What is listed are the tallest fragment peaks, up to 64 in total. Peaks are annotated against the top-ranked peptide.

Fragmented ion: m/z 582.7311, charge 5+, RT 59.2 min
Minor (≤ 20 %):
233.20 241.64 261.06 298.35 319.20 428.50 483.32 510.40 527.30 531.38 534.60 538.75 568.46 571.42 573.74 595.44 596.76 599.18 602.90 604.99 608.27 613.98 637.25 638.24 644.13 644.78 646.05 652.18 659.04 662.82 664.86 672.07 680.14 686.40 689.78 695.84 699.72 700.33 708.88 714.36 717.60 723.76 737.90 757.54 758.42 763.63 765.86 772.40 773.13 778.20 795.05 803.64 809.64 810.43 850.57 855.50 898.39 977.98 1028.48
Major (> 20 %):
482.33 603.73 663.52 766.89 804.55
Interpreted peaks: y3 +GSR = 319.20, y4 +Y = 482.33, y5 +I = 595.44, y5(2+) = 298.35, b2 +IF = 261.06, b10(2+) = 596.76, a2 = 233.20, b17-H2O(3+) or b17-NH3(3+) = 680.14, y4 iso1 = 483.32
Leading candidate: IFTPLLHQIELEK(cam)PKPIPYIYGSR (prob. 20%); or IFTPLLHQIELE(cam)KPKPIPYIYGSR (prob. 10%); or another sequence or form (prob. 70%)
The site of the modification is ambiguous.
Observed mass: 2908.619 Da

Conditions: The sample was sourced from Homo sapiens. Recorded for this sample: genotype: G6PD site-specific acetyl-lysine K432; extract: in-gel trypsin digest of G6PD band. The protease here was trypsin. Which instrument and fragmentation? LTQ Orbitrap and CID. Expect fragment mass errors of up to 0.5 m/z.